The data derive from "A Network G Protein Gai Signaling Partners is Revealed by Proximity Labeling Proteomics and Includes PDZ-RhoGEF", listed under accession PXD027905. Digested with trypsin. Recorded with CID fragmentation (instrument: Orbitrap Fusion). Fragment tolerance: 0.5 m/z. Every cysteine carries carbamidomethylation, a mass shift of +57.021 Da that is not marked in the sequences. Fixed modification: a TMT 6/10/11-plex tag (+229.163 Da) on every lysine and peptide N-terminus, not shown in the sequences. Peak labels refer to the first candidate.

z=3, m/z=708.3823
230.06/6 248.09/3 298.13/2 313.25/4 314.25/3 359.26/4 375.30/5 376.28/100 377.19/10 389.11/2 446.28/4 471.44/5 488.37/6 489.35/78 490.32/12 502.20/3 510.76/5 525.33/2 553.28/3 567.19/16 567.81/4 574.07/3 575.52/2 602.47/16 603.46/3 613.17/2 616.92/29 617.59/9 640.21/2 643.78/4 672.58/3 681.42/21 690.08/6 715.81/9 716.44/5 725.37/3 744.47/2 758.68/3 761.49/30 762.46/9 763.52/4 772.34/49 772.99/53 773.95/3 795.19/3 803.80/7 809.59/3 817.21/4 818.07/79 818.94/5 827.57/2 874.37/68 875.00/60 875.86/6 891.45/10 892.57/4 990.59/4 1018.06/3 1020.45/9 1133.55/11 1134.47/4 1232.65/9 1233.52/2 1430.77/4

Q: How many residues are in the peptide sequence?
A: 14 residues.

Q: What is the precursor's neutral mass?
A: 2122.125 Da. Working: subtract the proton mass 1.00728 from the m/z, then multiply by 3.

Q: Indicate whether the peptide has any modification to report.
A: Negative.

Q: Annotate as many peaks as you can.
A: {"y1 +K": 376.28, "y2 +L": 489.35, "y3 +I": 602.47, "y4 +C": 762.46, "y6 +VE": 990.59, "b7": 1020.45, "b7^2": 510.76, "b8 +I": 1133.55, "b8^2": 567.19, "b10^2 +VE": 681.42, "b11^2 +C": 761.49, "b12^2 +I": 818.07, "y1-17": 359.26, "y2-18": 471.44, "y4-18": 744.47, "y10-17": 1430.77, "b5-18": 772.34, "b9^2 or y8^2": 616.92, "y10-17^2 or y10-18^2": 715.81, "b13^2 or b6-17": 874.37, "b6 or y5": 891.45, "b9 or y8": 1232.65, "y1+i": 377.19, "y2+i": 490.32, "y3+i": 603.46, "y4+i": 763.52, "b8+i": 1134.47}

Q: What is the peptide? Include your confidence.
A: {"SEETNTEIVECILK": "high, 99%"}